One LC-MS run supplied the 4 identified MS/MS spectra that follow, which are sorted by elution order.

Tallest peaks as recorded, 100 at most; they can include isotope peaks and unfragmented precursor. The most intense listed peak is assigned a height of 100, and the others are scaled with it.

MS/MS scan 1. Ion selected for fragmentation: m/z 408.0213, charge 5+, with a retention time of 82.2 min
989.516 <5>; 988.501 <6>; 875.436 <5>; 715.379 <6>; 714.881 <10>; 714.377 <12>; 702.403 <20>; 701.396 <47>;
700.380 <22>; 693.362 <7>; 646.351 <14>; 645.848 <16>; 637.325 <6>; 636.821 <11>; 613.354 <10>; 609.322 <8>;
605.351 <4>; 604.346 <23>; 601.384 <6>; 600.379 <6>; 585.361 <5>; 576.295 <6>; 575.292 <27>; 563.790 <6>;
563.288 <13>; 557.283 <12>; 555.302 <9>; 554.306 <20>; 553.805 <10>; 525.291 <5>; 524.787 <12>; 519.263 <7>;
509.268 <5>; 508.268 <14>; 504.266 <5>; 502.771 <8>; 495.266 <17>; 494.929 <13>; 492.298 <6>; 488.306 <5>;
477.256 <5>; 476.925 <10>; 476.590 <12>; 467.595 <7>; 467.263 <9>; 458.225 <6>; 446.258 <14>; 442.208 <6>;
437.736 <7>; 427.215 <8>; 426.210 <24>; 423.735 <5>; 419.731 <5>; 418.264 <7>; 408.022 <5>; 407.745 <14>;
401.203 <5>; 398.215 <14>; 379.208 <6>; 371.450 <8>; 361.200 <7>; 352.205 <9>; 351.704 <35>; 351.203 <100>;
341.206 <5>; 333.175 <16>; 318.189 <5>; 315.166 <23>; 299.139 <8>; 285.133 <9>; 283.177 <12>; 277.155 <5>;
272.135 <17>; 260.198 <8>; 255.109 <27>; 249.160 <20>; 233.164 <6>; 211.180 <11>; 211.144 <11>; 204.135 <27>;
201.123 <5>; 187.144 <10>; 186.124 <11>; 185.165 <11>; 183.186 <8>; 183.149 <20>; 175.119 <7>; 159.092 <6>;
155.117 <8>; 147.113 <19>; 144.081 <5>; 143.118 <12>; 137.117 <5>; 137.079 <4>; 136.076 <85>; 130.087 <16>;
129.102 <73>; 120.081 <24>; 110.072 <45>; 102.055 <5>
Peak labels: y1+ (147.113); y2+ (204.135); y3+ (333.175); y4+ (446.258); y5+ (609.322); y7+ (875.436); y8+ (988.501); y9++ (563.288); y10++ (636.821); y11++ (693.362); y12+++ (494.929); b2+ (272.135); b4+ (426.210); b5+ (554.306); b9++ (524.787); b11++ (645.848); b12++ (714.377); b12+++ (476.590); y1-H2O+ (129.102); y1-NH3+ (130.087); y2-H2O+ (186.124); y3-H2O+ (315.166); b2-NH3+ (255.109); a4+ (398.215); prec^5 (408.022); PGK internal (283.177); immonium E (102.055); immonium H (110.072); immonium F (120.081); immonium Y (136.076); immonium Y 13C (137.079); b4+ 13C (427.215); b12+++ 13C (476.925); b12+++ 13C2 (477.256); y12+++ 13C (495.266); b9++ 13C (525.291); y9++ 13C (563.790); y10++ 13C (637.325); b11++ 13C (646.351); b12++ 13C (714.881); b12++ 13C2 (715.379)
ID: DRPGKPLFHLEHYIEGK, confident
PTMs: none
Elemental formula: C94H142N26O25
Bonds covered: 14 of 16
Protein match: Eukaryotic elongation factor 2 kinase (EEF2K, O00418)
Location: 219-235
Order taken from the database: D1-R2, P3-G4

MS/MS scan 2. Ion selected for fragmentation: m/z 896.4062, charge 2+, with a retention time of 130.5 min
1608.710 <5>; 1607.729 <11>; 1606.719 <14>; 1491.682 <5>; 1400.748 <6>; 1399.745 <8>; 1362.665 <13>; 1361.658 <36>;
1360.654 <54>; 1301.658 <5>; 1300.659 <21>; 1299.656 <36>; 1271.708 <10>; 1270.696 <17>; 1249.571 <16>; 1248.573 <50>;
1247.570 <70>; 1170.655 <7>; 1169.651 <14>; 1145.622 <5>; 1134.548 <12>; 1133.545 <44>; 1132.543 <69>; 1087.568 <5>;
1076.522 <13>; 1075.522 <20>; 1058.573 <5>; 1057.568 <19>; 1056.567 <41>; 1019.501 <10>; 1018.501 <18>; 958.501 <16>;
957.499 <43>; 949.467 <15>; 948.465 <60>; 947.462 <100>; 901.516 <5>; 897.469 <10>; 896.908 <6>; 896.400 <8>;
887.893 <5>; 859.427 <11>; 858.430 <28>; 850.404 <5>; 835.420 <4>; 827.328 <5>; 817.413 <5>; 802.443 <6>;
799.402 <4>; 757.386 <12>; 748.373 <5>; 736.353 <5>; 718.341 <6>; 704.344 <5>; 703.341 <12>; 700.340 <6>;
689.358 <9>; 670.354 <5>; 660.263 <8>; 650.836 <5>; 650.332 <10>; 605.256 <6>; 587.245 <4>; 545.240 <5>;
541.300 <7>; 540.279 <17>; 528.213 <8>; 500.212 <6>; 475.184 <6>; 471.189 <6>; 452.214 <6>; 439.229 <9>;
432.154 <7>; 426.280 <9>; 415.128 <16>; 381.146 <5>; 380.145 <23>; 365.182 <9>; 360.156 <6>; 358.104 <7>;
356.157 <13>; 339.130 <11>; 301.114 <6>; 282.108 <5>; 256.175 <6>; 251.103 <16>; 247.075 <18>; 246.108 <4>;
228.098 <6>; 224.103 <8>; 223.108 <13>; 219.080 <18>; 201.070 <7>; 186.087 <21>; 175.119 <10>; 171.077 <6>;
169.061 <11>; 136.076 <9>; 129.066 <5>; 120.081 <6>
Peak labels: y1+ (175.119); y3+ (439.229); y4+ (540.279); y5+ (703.341); y6+ (850.404); y7+ (947.462); y8+ (1018.501); y9+ (1075.522); y10+ (1132.543); y11+ (1247.570); y12+ (1360.654); y13+ (1491.682); y14+ (1606.719); b2+ (186.087); b3+ (301.114); b4+ (432.154); b5+ (545.240); b6+ (660.263); b2-NH3+ (169.061); b4-NH3+ (415.128); b5-NH3+ (528.213); b9-H2O+ (827.328); prec-NH3++ (887.893); prec++ (896.400); GA internal (129.066); N[+0.9840]M-CO internal (219.080); N[+0.9840]M internal (247.075); N[+0.9840]ML internal (360.156); N[+0.9840]MLD internal (475.184); immonium F (120.081); immonium Y (136.076); y5+ 13C (704.344); prec++ 13C (896.908); y7+ 13C (948.465); y7+ 13C2 (949.467); y8+ 13C (1019.501); y9+ 13C (1076.522); y10+ 13C (1133.545); y10+ 13C2 (1134.548); y11+ 13C (1248.573); y11+ 13C2 (1249.571); y12+ 13C (1361.658); y12+ 13C2 (1362.665); y14+ 13C (1607.729)
ID: GQN[+0.9840]MLDGGAPFYTTYR, confident
PTMs: deamidation on N3
Elemental formula: C79H114N20O26S
Bonds covered: 13 of 15
Protein match: Alpha-methylacyl-CoA racemase (AMACR, Q9UHK6)
Location: 209-224
Order taken from the database: G1-Q2, T14-Y15

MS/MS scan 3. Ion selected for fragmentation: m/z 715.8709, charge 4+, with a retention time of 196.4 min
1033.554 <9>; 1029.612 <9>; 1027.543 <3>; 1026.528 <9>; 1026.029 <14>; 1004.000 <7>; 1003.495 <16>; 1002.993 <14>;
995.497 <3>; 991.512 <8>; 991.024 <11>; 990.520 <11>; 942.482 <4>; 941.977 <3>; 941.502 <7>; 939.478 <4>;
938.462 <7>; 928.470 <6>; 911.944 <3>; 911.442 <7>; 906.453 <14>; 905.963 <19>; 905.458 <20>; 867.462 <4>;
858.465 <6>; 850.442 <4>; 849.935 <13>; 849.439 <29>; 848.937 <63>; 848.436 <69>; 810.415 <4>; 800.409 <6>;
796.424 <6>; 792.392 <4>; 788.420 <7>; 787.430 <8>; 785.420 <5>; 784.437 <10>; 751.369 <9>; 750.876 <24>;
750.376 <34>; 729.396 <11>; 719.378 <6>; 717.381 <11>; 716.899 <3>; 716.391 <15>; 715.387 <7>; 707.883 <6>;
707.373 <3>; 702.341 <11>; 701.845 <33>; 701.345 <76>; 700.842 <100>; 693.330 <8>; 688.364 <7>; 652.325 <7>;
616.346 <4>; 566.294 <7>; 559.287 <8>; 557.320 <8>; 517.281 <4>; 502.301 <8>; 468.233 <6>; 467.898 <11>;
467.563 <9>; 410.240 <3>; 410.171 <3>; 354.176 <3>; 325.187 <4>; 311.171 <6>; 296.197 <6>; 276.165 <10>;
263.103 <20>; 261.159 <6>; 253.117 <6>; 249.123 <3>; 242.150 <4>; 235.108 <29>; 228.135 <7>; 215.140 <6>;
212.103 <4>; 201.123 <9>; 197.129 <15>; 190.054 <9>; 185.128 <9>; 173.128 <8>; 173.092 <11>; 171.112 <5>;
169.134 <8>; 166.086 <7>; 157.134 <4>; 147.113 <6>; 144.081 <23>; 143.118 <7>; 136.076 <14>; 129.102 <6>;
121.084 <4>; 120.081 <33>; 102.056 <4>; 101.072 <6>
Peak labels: y2+ (276.165); y6+ (729.396); y10++ (559.287); y13++ (700.842); y13+++ (467.563); y14++ (750.376); y16++ (848.436); y17++ (905.458); y19++ (990.520); y20++ (1026.029); b2+ (263.103); b3+ (410.171); b9+ (938.462); b6-H2O+ (693.330); b7-H2O+ (792.392); a2+ (235.108); VA-CO internal (143.118); PV-CO internal (169.134); VA internal (171.112); SL-CO internal (173.128); PV internal (197.129); SL internal (201.123); NP internal (212.103); IN internal (228.135); AGI internal (242.150); FT internal (249.123); PVV internal (296.197); NPV internal (311.171); INP internal (325.187); NPVV internal (410.240); immonium E (102.056); immonium F (120.081); immonium F 13C (121.084); y13+++ 13C (467.898); y13+++ 13C2 (468.233); y13++ 13C (701.345); y13++ 13C2 (701.845); y13++ 13C3 (702.341); y14++ 13C (750.876); y16++ 13C (848.937); y16++ 13C2 (849.439); y16++ 13C3 (849.935); y17++ 13C (905.963); y19++ 13C (991.024); y20++ 13C (1026.528)
ID: DFFTSLVAGINPVVPGETSAEARPETR, confident
PTMs: none
Elemental formula: C126H198N34O42
Bonds covered: 12 of 26
Protein match: Autophagy-related protein 2 homolog A (ATG2A, Q2TAZ0)
Location: 1599-1625
Order taken from the database: D1-F2, T4-V7, P12-V13, P15-E17, T18-E21, A22-E25, T26-R27

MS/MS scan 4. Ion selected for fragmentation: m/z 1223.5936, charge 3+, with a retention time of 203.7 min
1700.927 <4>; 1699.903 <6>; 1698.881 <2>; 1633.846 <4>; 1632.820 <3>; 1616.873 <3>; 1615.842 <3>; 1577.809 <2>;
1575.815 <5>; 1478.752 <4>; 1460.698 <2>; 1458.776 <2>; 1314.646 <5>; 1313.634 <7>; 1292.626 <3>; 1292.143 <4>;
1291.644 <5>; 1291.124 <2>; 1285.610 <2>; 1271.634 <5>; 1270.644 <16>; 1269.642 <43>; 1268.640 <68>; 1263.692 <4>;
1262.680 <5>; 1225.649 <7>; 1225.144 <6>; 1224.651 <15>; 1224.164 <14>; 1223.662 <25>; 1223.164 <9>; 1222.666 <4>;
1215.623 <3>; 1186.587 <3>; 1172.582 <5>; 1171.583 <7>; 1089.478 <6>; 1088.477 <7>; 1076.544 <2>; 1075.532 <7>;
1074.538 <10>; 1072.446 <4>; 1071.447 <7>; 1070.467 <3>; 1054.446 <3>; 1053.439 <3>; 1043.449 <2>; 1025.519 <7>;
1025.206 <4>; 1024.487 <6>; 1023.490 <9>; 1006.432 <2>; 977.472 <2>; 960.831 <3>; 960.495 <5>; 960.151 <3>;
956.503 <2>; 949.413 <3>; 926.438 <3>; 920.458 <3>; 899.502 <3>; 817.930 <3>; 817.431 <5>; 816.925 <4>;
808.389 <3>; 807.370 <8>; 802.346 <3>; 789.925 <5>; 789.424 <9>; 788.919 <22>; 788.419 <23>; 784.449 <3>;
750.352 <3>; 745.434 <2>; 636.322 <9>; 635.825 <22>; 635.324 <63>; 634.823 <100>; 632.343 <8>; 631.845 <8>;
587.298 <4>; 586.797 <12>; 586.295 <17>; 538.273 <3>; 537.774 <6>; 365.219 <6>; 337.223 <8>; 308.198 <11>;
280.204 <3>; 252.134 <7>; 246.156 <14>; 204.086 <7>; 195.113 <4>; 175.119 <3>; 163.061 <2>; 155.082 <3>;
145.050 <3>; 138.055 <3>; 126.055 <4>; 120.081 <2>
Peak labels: y1+ (175.119); y2+ (246.156); y8+ (750.352); y9+ (807.370); y10+ (920.458); y11+ (977.472); y12+ (1074.538); y12++ (537.774); y13+ (1171.583); y13++ (586.295); y14+ (1268.640); y14++ (634.823); y16+ (1478.752); y17+ (1575.815); y17++ (788.419); y18+ (1632.820); y18++ (816.925); y28++ (1291.124); b10+ (1088.477); y18-NH3+ (1615.842); b10-H2O+ (1070.467); b10-NH3+ (1071.447); GP internal (155.082); PP internal (195.113); GPP internal (252.134); PPI internal (308.198); GPPI internal (365.219); immonium F (120.081); y12++ 13C (538.273); y13++ 13C (586.797); y13++ 13C2 (587.298); y14++ 13C (635.324); y14++ 13C2 (635.825); y14++ 13C3 (636.322); y17++ 13C (788.919); y17++ 13C2 (789.424); y17++ 13C3 (789.925); y18++ 13C (817.431); y18++ 13C2 (817.930); b10-NH3+ 13C (1072.446); y12+ 13C (1075.532); y12+ 13C2 (1076.544); b10+ 13C (1089.478); y13+ 13C (1172.582); y14+ 13C (1269.642); y14+ 13C2 (1270.644)
ID: EANNGPPFNFPGNFGGSNAFGPPIPPPGLGGGAFGDAR, probable
PTMs: none
Elemental formula: C167H234N46O49
Bonds covered: 13 of 37
Protein match: RNA-binding protein 12 (RBM12, Q9NTZ6)
Location: 714-751
Order taken from the database: E1-F10, P11-F20, P23-I24, G31-D36

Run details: The sample was obtained from Homo sapiens. Conditions of this sample: material: prostate tissue, FFPE radical prostatectomy; extract: whole cell protein extract, FASP digest; method: super-SILAC spike-in, SAX fractionation, Q Exactive. Proteolysis: trypsin. Note that fragmentation was by HCD.